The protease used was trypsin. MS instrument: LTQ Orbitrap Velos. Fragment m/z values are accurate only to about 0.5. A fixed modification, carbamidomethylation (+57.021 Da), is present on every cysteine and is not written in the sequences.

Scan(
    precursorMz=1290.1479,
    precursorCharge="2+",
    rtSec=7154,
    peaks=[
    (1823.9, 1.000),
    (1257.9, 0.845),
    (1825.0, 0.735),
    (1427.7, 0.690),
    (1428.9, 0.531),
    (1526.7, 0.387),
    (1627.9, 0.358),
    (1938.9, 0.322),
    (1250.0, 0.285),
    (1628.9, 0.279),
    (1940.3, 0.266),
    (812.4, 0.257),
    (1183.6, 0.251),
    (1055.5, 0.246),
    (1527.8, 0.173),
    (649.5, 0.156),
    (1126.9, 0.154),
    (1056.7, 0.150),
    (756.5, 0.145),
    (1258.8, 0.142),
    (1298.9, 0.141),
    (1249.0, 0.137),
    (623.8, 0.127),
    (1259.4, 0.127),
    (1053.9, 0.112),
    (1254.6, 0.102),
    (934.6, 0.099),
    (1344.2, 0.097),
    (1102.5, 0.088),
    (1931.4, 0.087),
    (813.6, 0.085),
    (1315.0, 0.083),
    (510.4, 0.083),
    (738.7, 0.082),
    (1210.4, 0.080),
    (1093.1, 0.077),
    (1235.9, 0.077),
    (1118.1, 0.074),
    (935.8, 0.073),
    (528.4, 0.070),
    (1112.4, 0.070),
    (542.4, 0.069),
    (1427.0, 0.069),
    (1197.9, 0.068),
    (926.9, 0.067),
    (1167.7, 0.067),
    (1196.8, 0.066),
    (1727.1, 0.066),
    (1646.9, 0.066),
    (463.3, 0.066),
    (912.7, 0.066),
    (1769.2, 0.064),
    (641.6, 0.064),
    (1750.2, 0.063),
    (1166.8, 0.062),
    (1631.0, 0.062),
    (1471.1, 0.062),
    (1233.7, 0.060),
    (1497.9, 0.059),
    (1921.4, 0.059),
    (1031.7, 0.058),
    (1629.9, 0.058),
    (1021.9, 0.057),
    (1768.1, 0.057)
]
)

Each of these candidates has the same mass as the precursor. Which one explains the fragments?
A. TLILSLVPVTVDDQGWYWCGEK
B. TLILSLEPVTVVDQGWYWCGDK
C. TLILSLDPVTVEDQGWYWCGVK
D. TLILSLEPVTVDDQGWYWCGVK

Pick C, TLILSLDPVTVEDQGWYWCGVK. For the b and y ions, the match counts are 4 for A, 6 for B, 20 for C and 14 for D.

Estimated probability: 99%
Fragment ions: 463.3 (y4); 649.5 (y5 +W); 812.4 (y6 +Y); 1055.5 (y8 +GW); 1183.6 (y9 +Q); 1298.9 (y10 +D); 1427.7 (y11 +E); 1526.7 (y12 +V); 1627.9 (y13 +T); 1727.1 (y14 +V); 1823.9 (y15 +P); 912.7 (y15++); 1938.9 (y16 +D); 1126.9 (y19++ +LSL); 528.4 (b5); 641.6 (b6 +L); 756.5 (b7 +D); 1053.9 (b10 +PVT); 1768.1 (b16); 510.4 (b5-H2O); 738.7 (b7-H2O); 934.6 (b9-H2O); 813.6 (y6 iso1); 935.8 (b9-H2O iso1); 1056.7 (y8 iso1); 1428.9 (y11 iso1); 1527.8 (y12 iso1); 1628.9 (y13 iso1); 1769.2 (b16 iso1); 1825.0 (y15 iso1)